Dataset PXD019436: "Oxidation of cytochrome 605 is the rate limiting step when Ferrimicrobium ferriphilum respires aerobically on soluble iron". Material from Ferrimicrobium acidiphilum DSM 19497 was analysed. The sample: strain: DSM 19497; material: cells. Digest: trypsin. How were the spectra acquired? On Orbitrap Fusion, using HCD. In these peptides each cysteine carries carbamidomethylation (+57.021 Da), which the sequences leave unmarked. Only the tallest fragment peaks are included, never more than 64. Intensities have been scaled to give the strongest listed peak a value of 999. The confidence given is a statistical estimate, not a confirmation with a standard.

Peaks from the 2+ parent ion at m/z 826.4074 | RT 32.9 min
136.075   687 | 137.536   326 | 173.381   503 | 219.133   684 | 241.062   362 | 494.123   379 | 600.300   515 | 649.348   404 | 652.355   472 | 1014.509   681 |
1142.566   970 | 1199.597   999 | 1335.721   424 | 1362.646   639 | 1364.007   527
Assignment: NVFTHTNSIQGYASL (confidence 0.90)
Formula: C73H110N20O24 | Theoretical neutral mass: 1650.8002 Da | Mass error: +0.0 ppm | Protein match: Bacterial membrane protein YfhO (FEAC_03120, A0A0D8FXK0) | Residues: 556-570 | Peptide ends: one end was not made by the enzyme
Fragment ions: 136.075 immonium Y | 219.133 y2 | 600.300 b11^2 | 1014.509 b9 | 1142.566 b10 | 1199.597 b11 | 1362.646 b12